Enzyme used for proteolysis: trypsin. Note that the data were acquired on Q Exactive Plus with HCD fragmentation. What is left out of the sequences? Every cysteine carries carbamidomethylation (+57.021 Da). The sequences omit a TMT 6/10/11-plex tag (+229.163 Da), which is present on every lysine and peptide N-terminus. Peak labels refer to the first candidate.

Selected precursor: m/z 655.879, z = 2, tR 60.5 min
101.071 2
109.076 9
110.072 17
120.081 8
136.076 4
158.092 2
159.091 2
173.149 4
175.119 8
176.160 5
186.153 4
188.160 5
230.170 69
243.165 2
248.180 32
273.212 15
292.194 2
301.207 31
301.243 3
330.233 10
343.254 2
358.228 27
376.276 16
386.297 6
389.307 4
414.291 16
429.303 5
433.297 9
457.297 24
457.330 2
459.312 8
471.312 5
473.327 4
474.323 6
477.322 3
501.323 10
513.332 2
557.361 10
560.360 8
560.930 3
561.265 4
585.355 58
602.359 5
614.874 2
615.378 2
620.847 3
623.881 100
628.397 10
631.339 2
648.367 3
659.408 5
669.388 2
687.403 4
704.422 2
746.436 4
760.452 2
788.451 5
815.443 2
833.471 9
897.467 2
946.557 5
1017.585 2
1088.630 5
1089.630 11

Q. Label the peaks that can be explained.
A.
* 376.276 = y1 +K
* 897.467 = y5
* 301.207 = b1 +A
* 414.291 = b2 +I
* 501.323 = b3 +S
* 687.403 = b4 +W
* 788.451 = b5 +T
* 459.312 = y2-CH4SO
* 560.360 = y3-CH4SO
* 746.436 = y4-CH4SO
* 833.471 = y5-CH4SO
* 946.557 = y6-CH4SO
* 669.388 = b4-H2O
* 273.212 = a1
* 386.297 = a2
* 473.327 = a3
* 659.408 = a4
* 760.452 = a5
* 623.881 = precursor-CH4SO 2+
* 159.091 = imm W
* 230.170 = whole tag

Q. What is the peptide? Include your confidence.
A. AISWTM[+15.9949]K
Reliability: very high

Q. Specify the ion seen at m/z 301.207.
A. The signal at m/z 301.207 is annotated b1: the first residue (A), charge 1+.

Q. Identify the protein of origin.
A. SAM domain-containing protein SAMSN-1 (Samsn1, P57725), residues 72 to 78 (not unique: other genes encoding it, 2).

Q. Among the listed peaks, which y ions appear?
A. y1 and y5.

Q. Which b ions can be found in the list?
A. b1, b2, b3, b4 and b5.